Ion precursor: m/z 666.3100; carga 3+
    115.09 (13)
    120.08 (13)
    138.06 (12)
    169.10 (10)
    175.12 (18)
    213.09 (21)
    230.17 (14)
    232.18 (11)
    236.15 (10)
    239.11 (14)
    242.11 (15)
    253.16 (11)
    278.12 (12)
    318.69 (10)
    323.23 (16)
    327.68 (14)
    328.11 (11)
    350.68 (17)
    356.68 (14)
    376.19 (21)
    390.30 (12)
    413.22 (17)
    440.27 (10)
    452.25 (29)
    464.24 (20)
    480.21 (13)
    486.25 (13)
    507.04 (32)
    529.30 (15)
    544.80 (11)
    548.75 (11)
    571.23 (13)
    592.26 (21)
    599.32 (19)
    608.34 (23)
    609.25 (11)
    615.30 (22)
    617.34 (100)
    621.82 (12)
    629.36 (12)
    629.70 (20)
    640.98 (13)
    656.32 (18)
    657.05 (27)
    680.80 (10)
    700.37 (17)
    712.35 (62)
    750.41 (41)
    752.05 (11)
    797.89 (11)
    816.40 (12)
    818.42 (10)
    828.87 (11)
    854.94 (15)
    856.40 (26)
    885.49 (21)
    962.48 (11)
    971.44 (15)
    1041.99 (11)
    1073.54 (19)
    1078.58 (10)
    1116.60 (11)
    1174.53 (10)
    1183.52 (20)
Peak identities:
  120.08 F immonium
  175.12 y1
  328.11 internal-PDN[+0.9840]
  356.68 y6(2+)
  413.22 y3
  452.25 b1
  592.26 y11(2+)
  599.32 b2
  615.30 y5
  700.37 b3
  712.35 y6
  750.41 b4-64
  856.40 y8
  962.48 b6-64
  971.44 y9
  1183.52 y11
Candidates:
* [+304.2071]-M[+15.9949]FTNPDN[+0.9840]GSPAMTHR | firm, 99%
Calculated monoisotopic mass: 1995.9103 Da | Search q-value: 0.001 | From protein: Electrogenic sodium bicarbonate cotransporter 1 (SLC4A4, Q9Y6R1) | Position in protein: 237-251 | Species: Homo sapiens | Observed mass: 1995.908 Da | Order not shown by the fragments: P5-D6, G8-S9, A11-M12, T13-H14

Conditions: Biological source: Homo sapiens. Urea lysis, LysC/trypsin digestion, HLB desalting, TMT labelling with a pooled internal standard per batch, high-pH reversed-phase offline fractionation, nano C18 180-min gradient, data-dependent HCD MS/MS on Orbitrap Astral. Sample details: run type: fraction series; material: spinal cord tissue; extract: high-pH reversed-phase peptide fraction; fraction: 56. The peptides result from digestion with trypsin. The fragmentation method was HCD, and the measurements were made on Orbitrap Astral.